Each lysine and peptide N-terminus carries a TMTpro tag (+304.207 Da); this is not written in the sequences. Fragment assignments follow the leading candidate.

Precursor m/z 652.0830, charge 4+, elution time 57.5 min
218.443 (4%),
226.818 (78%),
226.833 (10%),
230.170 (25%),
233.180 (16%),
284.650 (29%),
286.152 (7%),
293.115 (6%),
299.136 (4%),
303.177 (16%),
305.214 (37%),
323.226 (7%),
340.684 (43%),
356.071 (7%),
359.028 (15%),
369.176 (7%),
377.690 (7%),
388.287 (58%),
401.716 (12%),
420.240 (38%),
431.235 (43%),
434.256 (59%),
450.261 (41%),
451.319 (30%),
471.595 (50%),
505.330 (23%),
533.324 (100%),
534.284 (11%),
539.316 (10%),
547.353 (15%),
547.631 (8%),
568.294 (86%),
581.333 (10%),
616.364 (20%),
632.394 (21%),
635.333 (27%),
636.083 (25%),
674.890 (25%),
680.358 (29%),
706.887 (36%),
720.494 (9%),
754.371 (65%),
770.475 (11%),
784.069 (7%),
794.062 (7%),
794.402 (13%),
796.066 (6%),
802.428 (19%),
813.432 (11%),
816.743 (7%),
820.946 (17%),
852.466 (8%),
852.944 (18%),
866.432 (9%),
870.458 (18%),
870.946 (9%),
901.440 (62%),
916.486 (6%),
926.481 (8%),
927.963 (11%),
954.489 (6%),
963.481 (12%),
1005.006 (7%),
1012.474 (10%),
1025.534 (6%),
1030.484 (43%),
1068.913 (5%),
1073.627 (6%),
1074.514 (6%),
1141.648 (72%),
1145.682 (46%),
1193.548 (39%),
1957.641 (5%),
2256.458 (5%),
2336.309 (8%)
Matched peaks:
* 303.177 = y2
* 431.235 = y3
* 568.294 = y4
* 284.650 = y4^2
* 754.371 = y5
* 377.690 = y5^2
* 901.440 = y6
* 1030.484 = y7
* 1193.548 = y8
* 813.432 = y9^2
* 927.963 = y11^2
* 963.481 = y12^2
* 434.256 = b1
* 533.324 = b2
* 680.358 = b3
* 706.887 = b7^2
* 852.944 = b9^2
* 926.481 = b10^2
* 286.152 = y2-NH3
* 369.176 = y5-NH3^2
* 1012.474 = y7-H2O
* 616.364 = b3-CH4SO
* 802.428 = b5-CH4SO
* 505.330 = a2
* 636.083 = prec-CH4SO^4
* 547.353 = int NK
* 305.214 = tag ion
Possible peptides:
- EVM(+15.99)ADNKYEFWHQQR [very high]
Molecular formula: C104[13C]14H175N27[15N]4O33S | Calculated monoisotopic mass: 2604.3040 Da | Mass error: -0.4 ppm | Protein match: Similar to cell wall-associated protein wapA (Bd0109, Q6MRH5) | Protein positions: 336-350 | Organism: Bdellovibrio bacteriovorus

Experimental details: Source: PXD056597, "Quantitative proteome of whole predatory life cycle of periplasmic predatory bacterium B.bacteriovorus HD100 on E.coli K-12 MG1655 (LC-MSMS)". Derived from Bdellovibrio bacteriovorus HD100. Experimental condition: strain: HD100 and K-12 MG1655; material: cell pellet; genotype: wild type; medium: Ca/HEPES buffer. The sample was digested using trypsin. Acquired on Orbitrap Fusion Lumos.